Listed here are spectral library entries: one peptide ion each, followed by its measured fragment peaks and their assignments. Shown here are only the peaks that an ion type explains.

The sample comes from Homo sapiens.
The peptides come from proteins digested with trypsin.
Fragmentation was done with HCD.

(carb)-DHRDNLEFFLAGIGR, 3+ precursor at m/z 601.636
158.092 154 y1-NH3
175.119 395 y1
215.113 177 y2-NH3
232.140 149 y2
267.147 141 internal-FF-CO
295.143 66 internal-FF
332.625 62 b5-NH3++
341.138 272 b5++
397.679 282 b6++
402.246 608 y4
462.201 748 b7++
473.282 999 y5
535.737 302 b8++
586.367 914 y6
681.269 213 b5
733.435 460 y7
906.371 85 b7-NH3
923.397 298 b7
1070.472 90 b8
Certainty: 0.99

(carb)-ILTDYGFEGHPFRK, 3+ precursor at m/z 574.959
120.081 295 immonium F
129.102 999 a1
130.086 45 y1-NH3
136.076 380 immonium Y
147.113 62 y1
157.097 434 b1
195.087 41 internal-GH
205.097 49 internal-GF
217.082 60 internal-TD
270.181 84 b2
312.156 56 internal-LTD-H2O
330.166 38 internal-LTD
336.118 49 internal-DYG
530.311 40 y4-NH3
537.774 110 y9++
547.335 440 y4
619.309 173 y10++
676.820 65 y11++
684.395 78 y5
727.354 84 y12++
741.413 199 y6
870.457 114 y7
1017.521 68 y8
1074.545 144 y9
1237.604 40 y10
Certainty: 0.99

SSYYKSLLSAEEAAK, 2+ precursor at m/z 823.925
102.055 115 immonium E
129.102 466 y1-H2O
130.086 118 y1-NH3
136.076 999 immonium Y
147.113 195 y1
201.124 106 y2-NH3
218.150 99 y2
320.124 214 b3-H2O
338.137 98 b3
418.229 83 y4
705.341 89 y7
818.424 90 y8
1018.545 145 y10
Certainty: 0.99